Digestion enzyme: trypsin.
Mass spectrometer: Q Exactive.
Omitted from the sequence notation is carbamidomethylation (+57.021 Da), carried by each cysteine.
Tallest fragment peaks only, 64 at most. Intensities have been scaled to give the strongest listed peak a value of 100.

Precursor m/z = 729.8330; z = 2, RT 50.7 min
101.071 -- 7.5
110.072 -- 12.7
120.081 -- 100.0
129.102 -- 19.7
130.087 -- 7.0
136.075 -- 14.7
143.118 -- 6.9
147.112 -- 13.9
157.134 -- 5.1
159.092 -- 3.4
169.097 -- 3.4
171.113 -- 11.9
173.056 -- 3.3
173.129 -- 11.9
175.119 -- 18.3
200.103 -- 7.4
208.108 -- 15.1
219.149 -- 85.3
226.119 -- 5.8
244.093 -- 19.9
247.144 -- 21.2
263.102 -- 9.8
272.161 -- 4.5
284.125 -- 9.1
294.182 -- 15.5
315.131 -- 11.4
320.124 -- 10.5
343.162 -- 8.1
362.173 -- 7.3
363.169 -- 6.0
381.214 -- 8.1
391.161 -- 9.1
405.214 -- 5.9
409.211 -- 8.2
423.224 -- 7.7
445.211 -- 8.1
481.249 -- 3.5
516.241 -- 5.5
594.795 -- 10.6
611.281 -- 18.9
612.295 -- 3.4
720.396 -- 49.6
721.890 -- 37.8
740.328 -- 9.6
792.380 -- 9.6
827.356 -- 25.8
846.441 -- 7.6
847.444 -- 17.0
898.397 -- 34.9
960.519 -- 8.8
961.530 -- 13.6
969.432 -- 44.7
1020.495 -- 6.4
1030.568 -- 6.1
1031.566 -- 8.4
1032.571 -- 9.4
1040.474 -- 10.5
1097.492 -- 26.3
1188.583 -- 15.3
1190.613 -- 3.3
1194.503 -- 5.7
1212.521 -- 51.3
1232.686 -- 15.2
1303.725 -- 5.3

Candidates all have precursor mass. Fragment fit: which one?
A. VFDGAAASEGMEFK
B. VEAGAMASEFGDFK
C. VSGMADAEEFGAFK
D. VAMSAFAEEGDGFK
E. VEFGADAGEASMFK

The answer is A. Per candidate, the matched b and y ions number 13 for A, 3 for B, 2 for C, 3 for D and 2 for E.

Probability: 0.99
Fragment assignments:
120.081 → F immonium
129.102 → y1-H2O+
130.087 → y1-NH3+
147.112 → y1+
173.056 → internal-DG
200.103 → internal-GAA
219.149 → a2+
244.093 → internal-DGA
247.144 → b2+
263.102 → internal-FD
294.182 → y2+
315.131 → internal-DGAA
320.124 → internal-FDG
362.173 → b3+
391.161 → internal-FDGA
405.214 → y3-H2O+
423.224 → y3+
611.281 → y5+
740.328 → y6+
827.356 → y7+
898.397 → y8+
969.432 → y9+
1040.474 → y10+
1097.492 → y11+
1194.503 → y12-H2O+
1212.521 → y12+